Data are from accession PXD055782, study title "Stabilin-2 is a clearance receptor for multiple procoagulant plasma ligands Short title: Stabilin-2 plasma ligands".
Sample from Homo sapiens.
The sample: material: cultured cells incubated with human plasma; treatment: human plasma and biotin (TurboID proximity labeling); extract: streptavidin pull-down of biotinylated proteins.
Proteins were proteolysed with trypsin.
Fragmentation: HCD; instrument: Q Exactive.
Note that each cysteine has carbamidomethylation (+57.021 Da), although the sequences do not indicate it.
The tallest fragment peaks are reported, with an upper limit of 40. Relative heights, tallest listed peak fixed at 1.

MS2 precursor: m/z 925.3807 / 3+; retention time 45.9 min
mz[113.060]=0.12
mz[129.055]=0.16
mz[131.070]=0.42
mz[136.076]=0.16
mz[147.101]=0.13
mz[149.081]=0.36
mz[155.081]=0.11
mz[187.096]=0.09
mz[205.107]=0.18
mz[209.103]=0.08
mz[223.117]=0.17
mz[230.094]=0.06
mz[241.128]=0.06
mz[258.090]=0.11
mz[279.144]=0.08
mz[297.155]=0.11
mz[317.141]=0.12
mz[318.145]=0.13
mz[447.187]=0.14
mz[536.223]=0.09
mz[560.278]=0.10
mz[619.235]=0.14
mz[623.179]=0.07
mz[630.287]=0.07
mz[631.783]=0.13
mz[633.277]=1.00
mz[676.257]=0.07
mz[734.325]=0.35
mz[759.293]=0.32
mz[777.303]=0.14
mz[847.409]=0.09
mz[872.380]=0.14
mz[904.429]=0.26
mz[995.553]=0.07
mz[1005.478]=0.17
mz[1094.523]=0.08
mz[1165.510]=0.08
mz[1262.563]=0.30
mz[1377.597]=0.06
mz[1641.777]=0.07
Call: (+26)-AGYEGDGTLCSEMDPCTGLTPGGCSR [90%]
PTMs: an acetaldehyde adduct on the N-terminus
Calculated monoisotopic mass: 2773.1088 Da
Mass error: +4.1 ppm
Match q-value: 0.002
Taxon: Homo sapiens
Precursor neutral mass: 2773.120 Da
Order taken from the database: A1-G2, G5-D6, L9-M13, G22-R26
Peak assignments: 136.076: immonium Y; 155.081: b2; 230.094: internal PC-CO; 258.090: internal PC; 317.141: y6^2+; 318.145: b3; 447.187: b4; 536.223: y5; 619.235: b6; 630.287: internal PCTGLT; 631.783: y12^2+; 633.277: y6; 676.257: b7; 734.325: y7; 759.293: b8-H2O; 777.303: b8; 847.409: y8; 872.380: b9-H2O; 904.429: y9; 1005.478: y10; 1165.510: y11; 1262.563: y12; 1377.597: y13